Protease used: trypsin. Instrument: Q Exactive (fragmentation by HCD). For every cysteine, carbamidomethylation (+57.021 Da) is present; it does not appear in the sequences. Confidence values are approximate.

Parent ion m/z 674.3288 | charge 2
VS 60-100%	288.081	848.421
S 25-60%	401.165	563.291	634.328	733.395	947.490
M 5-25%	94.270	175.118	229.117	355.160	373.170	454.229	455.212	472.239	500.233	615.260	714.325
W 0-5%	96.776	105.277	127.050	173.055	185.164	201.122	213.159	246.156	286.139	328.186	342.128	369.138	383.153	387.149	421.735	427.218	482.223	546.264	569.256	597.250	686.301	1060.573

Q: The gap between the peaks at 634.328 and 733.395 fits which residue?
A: A gap of 99.067 fits valine (V), residue mass 99.068.

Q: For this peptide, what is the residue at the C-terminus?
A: It is arginine (R).

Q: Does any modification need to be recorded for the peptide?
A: None.

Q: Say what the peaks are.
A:
173.06,b2+
175.12,y1+
201.12,int VE-CO
229.12,int VE
246.16,y2+
288.08,b3+
328.19,int VVE
369.14,b4-H2O+
387.15,b4+
546.26,y5-NH3+
563.29,y5+
597.25,b6-H2O+
615.26,b6+
634.33,y6+
714.33,b7+
733.40,y7+
1060.57,y10+

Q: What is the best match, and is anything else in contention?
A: DGDVVEVAPGYAR
Confidence: 99%

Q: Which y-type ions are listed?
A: y1, y2, y5, y6, y7 and y10.

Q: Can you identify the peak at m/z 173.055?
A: The ion b2+ accounts for m/z 173.055: the first 2 residues (DG), charge 1+.

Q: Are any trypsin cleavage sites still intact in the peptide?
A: Zero.

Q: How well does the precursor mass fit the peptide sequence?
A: Theoretical m/z = 674.3306, thus error = -2.7 ppm.